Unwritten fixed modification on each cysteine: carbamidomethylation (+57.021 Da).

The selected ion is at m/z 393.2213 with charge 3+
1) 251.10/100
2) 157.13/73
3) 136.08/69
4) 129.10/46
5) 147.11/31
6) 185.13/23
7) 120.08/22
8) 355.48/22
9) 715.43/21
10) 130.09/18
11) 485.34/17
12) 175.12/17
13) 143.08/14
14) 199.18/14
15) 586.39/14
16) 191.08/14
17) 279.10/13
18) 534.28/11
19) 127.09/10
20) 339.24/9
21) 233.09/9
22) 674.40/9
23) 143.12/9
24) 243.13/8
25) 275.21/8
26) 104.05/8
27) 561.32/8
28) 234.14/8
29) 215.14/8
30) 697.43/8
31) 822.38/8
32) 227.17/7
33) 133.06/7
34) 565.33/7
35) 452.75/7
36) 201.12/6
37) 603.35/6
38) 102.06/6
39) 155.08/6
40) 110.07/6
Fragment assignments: y(1) +K = 147.11, y(2) +K = 275.21, y(4) +PL = 485.34, y(5) +T = 586.39, y(6) +E = 715.43, b(2) +DY = 279.10, y(1)-H2O = 129.10, y(1)-NH3 = 130.09, y(6)-H2O = 697.43, a(2) = 251.10, internal AI-CO = 157.13, internal AI = 185.13, internal IE-CO = 215.14, internal IE = 243.13, internal PLK = 339.24, immonium E = 102.06, immonium Y = 136.08
Assignment: DYAIETPLKK
Probability correct: 99%
Formula: C54H88N12O17
Monoisotopic mass: 1176.6390 Da
Share of listed intensity explained: 67%
Bonds covered: 6 of 9
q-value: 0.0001

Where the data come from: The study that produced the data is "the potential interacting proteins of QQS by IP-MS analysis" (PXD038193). The sample was taken from Arabidopsis thaliana. Experimental condition: material: anthers; time: flower stage 12-15; genotype: QQS overexpression (35S:QQS-GFP); extract: anti-GFP immunoprecipitation. The enzyme used for digestion was trypsin. Which instrument and fragmentation? LTQ and HCD.